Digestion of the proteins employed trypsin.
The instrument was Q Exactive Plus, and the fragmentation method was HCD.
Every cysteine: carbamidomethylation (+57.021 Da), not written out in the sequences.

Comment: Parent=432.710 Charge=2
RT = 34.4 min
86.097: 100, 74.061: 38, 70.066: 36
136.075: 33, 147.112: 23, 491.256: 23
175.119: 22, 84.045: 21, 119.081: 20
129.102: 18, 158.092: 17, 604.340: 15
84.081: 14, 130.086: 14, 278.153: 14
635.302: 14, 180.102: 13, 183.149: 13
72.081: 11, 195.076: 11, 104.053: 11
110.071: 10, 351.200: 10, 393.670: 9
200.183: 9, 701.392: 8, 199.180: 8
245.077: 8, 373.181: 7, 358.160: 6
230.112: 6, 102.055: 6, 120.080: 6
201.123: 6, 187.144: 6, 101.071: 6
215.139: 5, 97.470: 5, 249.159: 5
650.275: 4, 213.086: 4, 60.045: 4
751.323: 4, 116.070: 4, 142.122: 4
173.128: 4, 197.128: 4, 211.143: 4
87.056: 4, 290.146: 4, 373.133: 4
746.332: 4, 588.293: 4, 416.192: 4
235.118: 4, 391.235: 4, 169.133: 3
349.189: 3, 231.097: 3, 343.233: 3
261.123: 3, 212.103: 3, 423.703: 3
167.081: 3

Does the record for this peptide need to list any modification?
No modification to report.

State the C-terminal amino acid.
Lysine (K)

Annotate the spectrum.
147.11 -> y1 +K; 278.15 -> y2 +M; 391.24 -> y3 +L; 635.30 -> y5 +DE; 230.11 -> b2 +TQ; 129.10 -> y1-H2O; 130.09 -> y1-NH3; 261.12 -> y2-NH3; 746.33 -> y6-NH3; 373.18 -> y6-H2O²⁺; 212.10 -> b2-H2O; 213.09 -> b2-NH3; 74.06 -> a1; 423.70 -> parent-H2O²⁺; 358.16 -> int DEL; 373.13 -> int QDE; 84.05 -> Imm-E-H2O; 84.08 -> Imm-K-NH3; 86.10 -> Imm-L/I; 101.07 -> Imm-Q; 102.06 -> Imm-E; 104.05 -> Imm-M

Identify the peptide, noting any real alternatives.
{"TQDELMK": 0.98}

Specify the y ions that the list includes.
y1, y2, y3 and y5.

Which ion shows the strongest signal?
m/z 86.097 is labelled Imm-L/I, which refers to the immonium ion of leucine or isoleucine.